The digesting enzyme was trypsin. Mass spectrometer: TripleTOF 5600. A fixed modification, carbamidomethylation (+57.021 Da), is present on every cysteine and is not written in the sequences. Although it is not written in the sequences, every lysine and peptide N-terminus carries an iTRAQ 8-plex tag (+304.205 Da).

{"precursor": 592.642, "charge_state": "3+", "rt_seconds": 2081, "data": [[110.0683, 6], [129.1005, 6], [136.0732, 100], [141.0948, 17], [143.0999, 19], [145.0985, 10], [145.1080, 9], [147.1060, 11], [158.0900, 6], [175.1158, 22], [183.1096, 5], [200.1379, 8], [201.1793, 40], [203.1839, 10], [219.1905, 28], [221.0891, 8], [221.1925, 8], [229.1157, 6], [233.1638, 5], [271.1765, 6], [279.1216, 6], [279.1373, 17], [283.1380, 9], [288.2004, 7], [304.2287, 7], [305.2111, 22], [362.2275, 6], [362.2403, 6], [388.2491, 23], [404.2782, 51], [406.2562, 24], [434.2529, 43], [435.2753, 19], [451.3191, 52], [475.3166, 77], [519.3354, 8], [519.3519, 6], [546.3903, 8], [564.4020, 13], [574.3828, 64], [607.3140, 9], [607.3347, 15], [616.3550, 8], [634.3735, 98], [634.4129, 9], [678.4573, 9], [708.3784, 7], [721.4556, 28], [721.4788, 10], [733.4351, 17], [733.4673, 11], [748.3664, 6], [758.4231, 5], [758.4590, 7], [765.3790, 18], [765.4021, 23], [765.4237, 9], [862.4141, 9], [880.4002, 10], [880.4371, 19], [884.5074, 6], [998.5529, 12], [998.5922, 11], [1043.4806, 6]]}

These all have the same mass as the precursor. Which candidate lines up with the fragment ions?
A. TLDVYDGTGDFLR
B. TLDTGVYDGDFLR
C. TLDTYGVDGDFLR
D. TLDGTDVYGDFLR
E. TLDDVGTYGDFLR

Option A. Matched ions (b and y): 12 for A, 7 for B, 7 for C, 7 for D and 7 for E.

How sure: confident, 99%
Explained peaks:
ion	m/z
immonium Y	136.0732
y1-NH3	158.0900
y1	175.1158
y2-NH3	271.1765
y2	288.2004
tag ion	305.2111
b1	406.2562
y3	435.2753
b2	519.3519
y5	607.3140
b3-H2O	616.3550
b3	634.3735
y6	708.3784
b4	733.4351
y7-NH3	748.3664
y7	765.3790
y8-H2O	862.4141
y8	880.4002
y9	1043.4806